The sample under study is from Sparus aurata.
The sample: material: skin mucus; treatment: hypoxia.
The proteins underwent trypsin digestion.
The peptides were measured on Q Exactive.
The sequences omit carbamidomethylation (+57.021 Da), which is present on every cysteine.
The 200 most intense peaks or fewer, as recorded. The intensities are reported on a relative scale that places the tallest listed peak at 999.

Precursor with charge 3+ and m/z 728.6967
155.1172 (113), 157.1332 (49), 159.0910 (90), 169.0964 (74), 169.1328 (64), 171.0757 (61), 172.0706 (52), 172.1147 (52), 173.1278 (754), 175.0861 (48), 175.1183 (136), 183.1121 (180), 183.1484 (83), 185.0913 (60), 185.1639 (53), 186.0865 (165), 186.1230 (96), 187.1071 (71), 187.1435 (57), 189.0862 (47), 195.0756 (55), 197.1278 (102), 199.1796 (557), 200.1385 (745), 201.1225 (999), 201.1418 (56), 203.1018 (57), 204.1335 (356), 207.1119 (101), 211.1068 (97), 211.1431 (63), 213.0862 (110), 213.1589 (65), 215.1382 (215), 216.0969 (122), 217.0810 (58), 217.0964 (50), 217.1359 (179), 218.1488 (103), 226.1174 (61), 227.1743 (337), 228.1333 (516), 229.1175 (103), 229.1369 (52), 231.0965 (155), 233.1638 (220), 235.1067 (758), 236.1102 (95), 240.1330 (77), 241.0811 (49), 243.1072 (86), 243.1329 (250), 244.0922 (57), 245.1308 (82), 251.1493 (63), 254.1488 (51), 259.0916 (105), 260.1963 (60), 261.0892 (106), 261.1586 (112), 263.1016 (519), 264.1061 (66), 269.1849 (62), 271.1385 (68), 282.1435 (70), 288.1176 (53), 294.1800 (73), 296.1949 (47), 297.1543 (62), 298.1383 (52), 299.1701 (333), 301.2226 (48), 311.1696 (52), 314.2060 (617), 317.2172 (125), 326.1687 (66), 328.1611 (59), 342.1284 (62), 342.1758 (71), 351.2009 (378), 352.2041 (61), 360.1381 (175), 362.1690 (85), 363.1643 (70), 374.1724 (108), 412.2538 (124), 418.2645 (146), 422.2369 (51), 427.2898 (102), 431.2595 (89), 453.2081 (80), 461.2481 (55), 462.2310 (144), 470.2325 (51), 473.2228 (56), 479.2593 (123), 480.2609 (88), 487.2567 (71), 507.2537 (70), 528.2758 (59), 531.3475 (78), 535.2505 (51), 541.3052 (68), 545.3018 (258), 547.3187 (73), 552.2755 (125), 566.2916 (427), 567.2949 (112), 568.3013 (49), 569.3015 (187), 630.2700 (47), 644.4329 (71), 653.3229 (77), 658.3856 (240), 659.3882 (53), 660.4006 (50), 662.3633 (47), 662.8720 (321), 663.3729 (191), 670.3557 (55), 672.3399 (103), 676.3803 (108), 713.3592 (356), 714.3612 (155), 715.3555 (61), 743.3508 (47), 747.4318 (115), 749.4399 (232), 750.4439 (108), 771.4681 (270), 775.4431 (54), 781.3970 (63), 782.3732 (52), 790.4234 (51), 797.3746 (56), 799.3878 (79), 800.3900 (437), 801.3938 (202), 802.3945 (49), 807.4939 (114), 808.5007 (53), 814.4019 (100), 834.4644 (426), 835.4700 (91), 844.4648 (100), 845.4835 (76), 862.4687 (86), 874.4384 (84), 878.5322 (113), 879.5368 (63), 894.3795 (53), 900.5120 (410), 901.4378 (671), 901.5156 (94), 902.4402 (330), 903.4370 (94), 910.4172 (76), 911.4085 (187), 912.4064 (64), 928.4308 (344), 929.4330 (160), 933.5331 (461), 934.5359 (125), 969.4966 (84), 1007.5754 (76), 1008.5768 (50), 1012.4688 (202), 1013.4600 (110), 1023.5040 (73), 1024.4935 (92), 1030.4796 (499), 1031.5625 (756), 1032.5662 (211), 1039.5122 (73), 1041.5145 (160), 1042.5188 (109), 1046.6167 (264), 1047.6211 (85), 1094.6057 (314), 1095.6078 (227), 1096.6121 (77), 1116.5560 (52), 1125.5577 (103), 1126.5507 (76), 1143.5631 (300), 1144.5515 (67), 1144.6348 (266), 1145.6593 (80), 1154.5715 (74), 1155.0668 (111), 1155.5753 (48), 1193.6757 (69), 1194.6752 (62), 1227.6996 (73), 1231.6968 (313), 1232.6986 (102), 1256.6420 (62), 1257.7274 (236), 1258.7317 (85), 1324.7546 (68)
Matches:
1) NLANGVTEEILETSFSQFGK	99%
Modified residues: none; Chemical formula: C96H150N24O34; Protein's organism: Sparus aurata; Measured neutral mass: 2183.068 Da; Order not fixed by the main ion series: N1-L2, N4-G5, G19-K20
Explained peaks:
* 200.1385 = a2
* 901.4378 = y8
* 228.1333 = b2
* 1030.4796 = y9
* 800.3900 = y7
* 566.2916 = y5
* 351.2009 = y3
* 204.1335 = y2
* 713.3592 = y6
* 928.4308 = b9
* 299.1701 = b3
* 902.4402 = y8 M+1
* 1143.5631 = y10
* 801.3938 = y7 M+1
* 1012.4688 = y9-H2O
* 569.3015 = b6
* 911.4085 = b9-NH3
* 360.1381 = internal TEE
* 929.4330 = b9 M+1
* 1041.5145 = b10
* 714.3612 = y6 M+1
* 462.2310 = y4-NH3
* 552.2755 = b6-NH3
* 479.2593 = y4
* 567.2949 = y5 M+1
* 1013.4600 = y9-NH3
* 1042.5188 = b10 M+1
* 1125.5577 = y10-H2O
* 211.1068 = b2-NH3
* 186.1230 = y2-H2O
* 903.4370 = y8 M+2
* 1024.4935 = b10-NH3
* 243.1072 = internal ANG
* 453.2081 = b5-NH3
* 799.3878 = b8
* 653.3229 = b7-NH3
* 240.1330 = y4²⁺
* 910.4172 = b9-H2O
* 1023.5040 = b10-H2O
* 187.1071 = y2-NH3
* 342.1758 = internal ANGV
* 363.1643 = internal FSQ
* 282.1435 = b3-NH3
* 271.1385 = internal NGV
* 541.3052 = a6
* 912.4064 = b9-NH3 M+1
* 1256.6420 = y11
* 342.1284 = internal TEE-H2O
* 352.2041 = y3 M+1
* 201.1418 = a2 M+1
* 473.2228 = internal TEEI
* 670.3557 = b7
* 461.2481 = y4-H2O
* 229.1369 = b2 M+1
* 470.2325 = b5
* 802.3945 = y7 M+2
* 568.3013 = y5 M+2
Likely interfering peptide: TVLIMELINNVAK, charge 2, m/z 729.42; its peaks: b2 201.1225, y2 218.1488, b3 314.2060, y3 317.2172, b4 427.2898, y4 431.2595, y5 545.3018, y6 658.3856, y7 771.4681, y8 900.5120, y10 1144.6348